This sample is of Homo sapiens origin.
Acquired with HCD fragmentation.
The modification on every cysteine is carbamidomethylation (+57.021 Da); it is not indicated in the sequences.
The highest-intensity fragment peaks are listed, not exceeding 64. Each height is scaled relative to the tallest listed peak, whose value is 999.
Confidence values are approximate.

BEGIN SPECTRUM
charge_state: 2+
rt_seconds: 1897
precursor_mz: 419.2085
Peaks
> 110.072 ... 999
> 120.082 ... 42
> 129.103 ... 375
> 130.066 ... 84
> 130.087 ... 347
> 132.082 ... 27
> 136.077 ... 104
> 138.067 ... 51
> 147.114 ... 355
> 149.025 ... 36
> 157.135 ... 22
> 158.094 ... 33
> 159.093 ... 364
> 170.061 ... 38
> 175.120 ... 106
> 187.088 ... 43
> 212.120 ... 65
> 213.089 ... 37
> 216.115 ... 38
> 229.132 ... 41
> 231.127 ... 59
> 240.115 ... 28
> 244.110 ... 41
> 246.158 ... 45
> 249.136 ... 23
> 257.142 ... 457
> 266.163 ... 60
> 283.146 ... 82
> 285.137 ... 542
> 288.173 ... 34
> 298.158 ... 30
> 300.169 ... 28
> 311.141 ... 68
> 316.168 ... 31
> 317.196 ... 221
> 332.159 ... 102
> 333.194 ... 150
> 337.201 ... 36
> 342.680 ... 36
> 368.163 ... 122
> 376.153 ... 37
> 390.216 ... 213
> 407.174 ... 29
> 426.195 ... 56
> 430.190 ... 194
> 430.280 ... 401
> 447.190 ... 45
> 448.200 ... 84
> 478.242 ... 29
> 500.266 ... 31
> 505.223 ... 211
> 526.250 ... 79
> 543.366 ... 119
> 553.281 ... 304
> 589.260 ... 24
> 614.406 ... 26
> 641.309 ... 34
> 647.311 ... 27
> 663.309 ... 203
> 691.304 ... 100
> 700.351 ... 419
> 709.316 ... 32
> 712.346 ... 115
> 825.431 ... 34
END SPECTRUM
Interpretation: HFYGWK [almost certain]
Modifications: none; Elemental formula: C43H52N10O8; Monoisotopic mass: 836.3970 Da; Precursor mass error: +6.5 ppm; Explained intensity: 71%; Bond coverage: 5 of 5; From protein: Ribonucleoside-diphosphate reductase large subunit (RRM1, P23921); Residues: 724-729; Stretches of unproven order: none
Fragment assignments:
110.072 immonium H
285.137 b(2)
257.142 a(2)
700.351 y(5)
129.103 y(1)-H2O
159.093 immonium W
147.114 y(1)
130.087 y(1)-NH3
553.281 y(4)
390.216 y(3)
505.223 b(4)
663.309 a(5)
430.190 b(3)-H2O
333.194 y(2)
368.163 internal FYG
136.077 immonium Y
691.304 b(5)
448.200 b(3)
283.146 internal FY-CO
311.141 internal FY
120.082 immonium F
244.110 b(4)-H2O++
316.168 y(2)-NH3
407.174 internal YGW